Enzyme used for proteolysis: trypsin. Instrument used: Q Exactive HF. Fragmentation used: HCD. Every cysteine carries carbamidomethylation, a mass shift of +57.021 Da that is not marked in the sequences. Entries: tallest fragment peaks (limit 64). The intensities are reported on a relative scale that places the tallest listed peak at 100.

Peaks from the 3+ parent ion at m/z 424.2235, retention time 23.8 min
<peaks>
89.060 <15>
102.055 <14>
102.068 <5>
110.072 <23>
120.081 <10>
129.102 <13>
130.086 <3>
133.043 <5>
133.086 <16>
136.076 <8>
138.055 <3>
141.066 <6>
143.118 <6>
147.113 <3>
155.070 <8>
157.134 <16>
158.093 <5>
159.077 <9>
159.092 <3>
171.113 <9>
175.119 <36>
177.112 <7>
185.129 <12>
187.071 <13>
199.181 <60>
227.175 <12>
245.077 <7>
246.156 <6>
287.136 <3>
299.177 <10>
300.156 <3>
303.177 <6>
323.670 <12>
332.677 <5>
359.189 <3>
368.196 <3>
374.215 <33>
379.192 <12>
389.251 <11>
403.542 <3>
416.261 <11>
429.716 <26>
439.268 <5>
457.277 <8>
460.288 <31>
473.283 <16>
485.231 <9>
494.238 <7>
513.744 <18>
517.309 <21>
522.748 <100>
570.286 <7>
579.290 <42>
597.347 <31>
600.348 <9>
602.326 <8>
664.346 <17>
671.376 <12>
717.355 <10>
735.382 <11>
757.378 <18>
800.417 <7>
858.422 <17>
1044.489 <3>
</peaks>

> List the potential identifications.
ILGETCHATLR, high

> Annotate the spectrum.
immonium E 102.055, immonium H 110.072, immonium C(cam) 133.043, internal LG-CO 143.118, y1-NH3 158.093, internal GE-CO 159.077, internal LG 171.113, y1 175.119, internal GE 187.071, a2 199.181, b2 227.175, y5++ 299.177, internal LGE 300.156, y6++ 379.192, y3 389.251, y7++ 429.716, y4 460.288, y8-H2O++ 485.231, y8++ 494.238, y9-H2O++ 513.744, y9++ 522.748, y10-H2O++ 570.286, y10++ 579.290, y5 597.347, y6 757.378, y7 858.422, y9 1044.489
Looks chimeric with: KAGLSVDEVAQR, charge 3, m/z 424.90; its peaks: y2 303.177, y3 374.215, b5 457.277, y4 473.283, y5 602.326, b7 671.376, y6 717.355, b8 800.417